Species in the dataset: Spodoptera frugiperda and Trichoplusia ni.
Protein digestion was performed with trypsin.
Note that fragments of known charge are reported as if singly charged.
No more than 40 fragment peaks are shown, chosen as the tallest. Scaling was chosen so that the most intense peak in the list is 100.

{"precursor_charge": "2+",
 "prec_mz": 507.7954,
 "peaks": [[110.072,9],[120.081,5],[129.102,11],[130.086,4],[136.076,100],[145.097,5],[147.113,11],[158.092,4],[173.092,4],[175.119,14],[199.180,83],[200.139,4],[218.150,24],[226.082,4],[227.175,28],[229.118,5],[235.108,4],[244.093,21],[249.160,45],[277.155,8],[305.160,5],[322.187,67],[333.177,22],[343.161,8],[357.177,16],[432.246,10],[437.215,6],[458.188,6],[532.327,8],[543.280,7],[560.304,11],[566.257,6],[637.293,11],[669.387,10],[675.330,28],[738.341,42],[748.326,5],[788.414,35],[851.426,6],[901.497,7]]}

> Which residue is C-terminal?
K = lysine.

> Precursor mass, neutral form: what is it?
The neutral mass is 1013.576 Da, from (m/z − 1.00728) × 2.

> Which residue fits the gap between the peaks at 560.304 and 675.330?
That is a gap of 115.026, so it matches aspartate (D) (residue mass 115.027).

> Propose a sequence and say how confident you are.
LLIDQVDAK
Estimated confidence: 0.99

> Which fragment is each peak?
129.102: y1-H2O
130.086: y1-NH3
147.113: y1
199.180: a2
200.139: y2-H2O
218.150: y2
227.175: b2
333.177: y3
343.161: int(DQV)
357.177: int(IDQ)
432.246: y4
458.188: int(DQVD)
543.280: y5-NH3
560.304: y5
675.330: y6
788.414: y7
901.497: y8

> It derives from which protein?
Bifunctional glutamate/proline--tRNA ligase (LOC118275379, A0A9R0DQN4, Spodoptera frugiperda), residues 554 to 562 (other genes whose proteins hold it: 1).

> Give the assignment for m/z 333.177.
m/z 333.177 is due to y3, that is, the last 3 residues (DAK), charge 1+.

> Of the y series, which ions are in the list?
y1, y2, y3, y4, y5, y6, y7 and y8.

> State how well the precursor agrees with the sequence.
The calculated m/z equals 507.7951; accordingly, the error equals +0.5 ppm.